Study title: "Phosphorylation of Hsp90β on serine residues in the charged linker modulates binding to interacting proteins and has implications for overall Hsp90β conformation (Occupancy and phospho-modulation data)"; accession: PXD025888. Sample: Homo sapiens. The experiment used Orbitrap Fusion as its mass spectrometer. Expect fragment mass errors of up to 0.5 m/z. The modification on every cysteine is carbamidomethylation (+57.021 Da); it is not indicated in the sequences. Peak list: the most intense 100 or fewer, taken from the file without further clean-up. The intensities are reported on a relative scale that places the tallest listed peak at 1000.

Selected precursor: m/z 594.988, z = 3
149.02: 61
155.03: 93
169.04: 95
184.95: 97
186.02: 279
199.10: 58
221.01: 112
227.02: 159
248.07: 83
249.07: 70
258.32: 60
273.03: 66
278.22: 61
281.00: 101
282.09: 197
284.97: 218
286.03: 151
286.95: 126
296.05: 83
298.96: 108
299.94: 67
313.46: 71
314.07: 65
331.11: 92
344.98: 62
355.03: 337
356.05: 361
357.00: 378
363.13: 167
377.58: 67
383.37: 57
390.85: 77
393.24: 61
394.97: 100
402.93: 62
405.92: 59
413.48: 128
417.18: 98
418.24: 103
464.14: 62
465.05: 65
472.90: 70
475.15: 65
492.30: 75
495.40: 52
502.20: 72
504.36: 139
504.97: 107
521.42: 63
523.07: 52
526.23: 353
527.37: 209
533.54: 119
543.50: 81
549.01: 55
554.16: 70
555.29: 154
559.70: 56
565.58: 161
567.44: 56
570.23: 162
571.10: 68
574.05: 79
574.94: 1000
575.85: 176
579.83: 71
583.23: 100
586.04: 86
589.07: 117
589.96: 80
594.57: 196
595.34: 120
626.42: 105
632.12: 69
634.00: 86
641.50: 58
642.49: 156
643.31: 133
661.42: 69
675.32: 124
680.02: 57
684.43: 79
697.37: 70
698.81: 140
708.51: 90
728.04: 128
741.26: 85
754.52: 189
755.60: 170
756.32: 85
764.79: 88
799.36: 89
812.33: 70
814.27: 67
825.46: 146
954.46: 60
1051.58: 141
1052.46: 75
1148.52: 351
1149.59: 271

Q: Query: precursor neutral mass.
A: 1781.942 Da, where the mass equals 3 times (m/z − 1.00728).

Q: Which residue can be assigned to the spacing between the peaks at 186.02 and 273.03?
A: The spacing of 87.01 matches serine (S), whose residue mass is 87.03.

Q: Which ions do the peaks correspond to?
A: 184.95 y1, 282.09 y2, 418.24 y3, 555.29 y4, 278.22 y4^2, 626.42 y5, 697.37 y6, 754.52 y7, 825.46 y8, 413.48 y8^2, 954.46 y9, 1051.58 y10, 526.23 y10^2, 1148.52 y11, 574.94 y11^2, 756.32 y14^2, 799.36 y15^2, 186.02 b2, 273.03 b3, 634.00 y12-H2O^2, 169.04 b2-NH3, 812.33 b8-NH3, 570.23 b12-H2O^2, 533.54 y15^3 or b16^3, 589.07 precursor-H2O^3, 1052.46 y10 iso1, 1149.59 y11 iso1

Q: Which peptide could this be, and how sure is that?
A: ANSPEK(+8)PPEAGAAHK(+8)PR(+10)
P(correct): 0.99

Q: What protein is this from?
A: Leucine-rich repeat and WD repeat-containing protein 1 (LRWD1, Q9UFC0), residues 210 to 226.

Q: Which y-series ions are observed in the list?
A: y1, y2, y3, y4, y5, y6, y7, y8, y9, y10, y11, y14 and y15.